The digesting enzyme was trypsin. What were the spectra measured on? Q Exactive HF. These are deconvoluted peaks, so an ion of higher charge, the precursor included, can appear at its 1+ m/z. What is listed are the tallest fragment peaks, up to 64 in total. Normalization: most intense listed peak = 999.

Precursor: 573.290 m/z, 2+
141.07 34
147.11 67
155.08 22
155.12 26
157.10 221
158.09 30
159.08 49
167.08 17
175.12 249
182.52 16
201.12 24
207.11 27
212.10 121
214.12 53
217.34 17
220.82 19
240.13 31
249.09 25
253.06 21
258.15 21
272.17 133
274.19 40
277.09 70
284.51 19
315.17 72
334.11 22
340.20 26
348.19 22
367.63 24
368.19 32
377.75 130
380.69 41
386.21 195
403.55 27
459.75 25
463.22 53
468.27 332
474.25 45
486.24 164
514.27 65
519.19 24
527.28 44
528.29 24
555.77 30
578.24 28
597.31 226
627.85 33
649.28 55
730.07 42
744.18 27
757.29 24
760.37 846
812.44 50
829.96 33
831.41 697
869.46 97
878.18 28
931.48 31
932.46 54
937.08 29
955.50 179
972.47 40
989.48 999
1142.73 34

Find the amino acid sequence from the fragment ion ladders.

The precursor m/z of 573.290 at charge 2+ translates to a neutral mass of 1144.565 Da.

We read the y series from the C-terminus, starting from water plus a proton (19.018):
y1 175.12: +156.10 = R
y2 274.19: +99.07 = V
y4 468.27: +194.08 = a gap that could be G + H
y5 597.31: +129.04 = E
y6 760.37: +163.06 = Y
y7 831.41: +71.04 = A
y8 932.46: +101.05 = T
y9 989.48: +57.02 = G
Remainder from the last y ion to MH+: 156.09 = a gap that could be R, or G + V

b ions: N-terminus first, starting mass one proton (1.007):
b? 157.10: +156.09 = a gap that could be R, or G + V
b? 214.12: +57.02 = G
b? 315.17: +101.05 = T

The steps fix <gap 156.09>GTAYE<gap 194.08>VR, where a mass stands for residues that they leave open.

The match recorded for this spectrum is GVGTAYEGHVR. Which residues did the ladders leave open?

156.09 Da is GV, whose residues add up to 156.090.
194.08 Da is GH, whose residues add up to 194.080.
Calculated mass 1144.563 Da; observed 1144.565 Da.

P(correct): 99%
Peak labels: 141.07 -> int(GT-H2O) | 157.10 -> b2 | 158.09 -> y1-NH3 | 159.08 -> int(GT) | 175.12 -> y1 | 214.12 -> b3 | 240.13 -> int(VGT-H2O) | 258.15 -> int(VGT) | 274.19 -> y2 | 315.17 -> b4 | 368.19 -> b5-H2O | 380.69 -> y6 2+ | 468.27 -> y4 | 597.31 -> y5 | 760.37 -> y6 | 831.41 -> y7 | 932.46 -> y8 | 989.48 -> y9